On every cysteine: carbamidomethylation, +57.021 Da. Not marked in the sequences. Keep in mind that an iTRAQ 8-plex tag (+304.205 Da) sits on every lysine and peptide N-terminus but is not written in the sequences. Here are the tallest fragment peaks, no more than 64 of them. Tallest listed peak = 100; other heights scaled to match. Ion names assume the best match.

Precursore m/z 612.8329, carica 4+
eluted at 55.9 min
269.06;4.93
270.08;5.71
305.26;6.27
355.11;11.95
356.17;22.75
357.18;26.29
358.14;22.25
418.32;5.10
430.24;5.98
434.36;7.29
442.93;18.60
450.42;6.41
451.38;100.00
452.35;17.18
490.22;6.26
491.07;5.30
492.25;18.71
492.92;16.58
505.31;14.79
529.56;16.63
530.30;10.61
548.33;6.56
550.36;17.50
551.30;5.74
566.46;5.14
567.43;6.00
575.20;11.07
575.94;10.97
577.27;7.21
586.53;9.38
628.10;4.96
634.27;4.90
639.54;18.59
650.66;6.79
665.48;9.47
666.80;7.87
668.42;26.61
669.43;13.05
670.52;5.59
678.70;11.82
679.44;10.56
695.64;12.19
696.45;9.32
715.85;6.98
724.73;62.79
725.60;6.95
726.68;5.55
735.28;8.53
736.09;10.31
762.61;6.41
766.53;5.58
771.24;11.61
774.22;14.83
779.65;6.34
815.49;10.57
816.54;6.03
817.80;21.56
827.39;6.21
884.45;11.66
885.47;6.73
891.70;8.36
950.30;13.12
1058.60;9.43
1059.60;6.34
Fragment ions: 451.38 -> y1, 550.36 -> y2, 665.48 -> y3, 779.65 -> y4, 639.54 -> y9²⁺, 724.73 -> y11²⁺, 774.22 -> y12²⁺, 817.80 -> y13²⁺, 505.31 -> b2, 668.42 -> b3, 815.49 -> b4, 1058.60 -> b7, 586.53 -> b8²⁺, 771.24 -> b12²⁺, 950.30 -> b15²⁺, 884.45 -> b5-H2O, 452.35 -> y1+i, 551.30 -> y2+i, 669.43 -> b3+i, 816.54 -> b4+i, 885.47 -> b5-H2O+i, 1059.60 -> b7+i
Possible peptides:
* EAYFSVGLQGIAENDVK (0.99)
Modifications: only the fixed ones | Theoretical neutral mass: 2447.3158 Da | Mass error: -5.4 ppm | Bond coverage: 12 of 16 | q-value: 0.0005 | From protein: Presequence protease, mitochondrial (Pitrm1, A0A0G2K6D5) | Neutral mass: 2447.302 Da | Stretches of unproven order: E1-A2, Q9-A12

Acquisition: The biological source of the sample is Rattus rattus. Conditions of this sample: material: INS-1E insulinoma cells; strain: INS-1E. Protein cleavage by trypsin. The fragmentation method was CID, and the measurements were made on LTQ Orbitrap Velos. Low-resolution MS/MS; allow 0.5 m/z on fragment masses.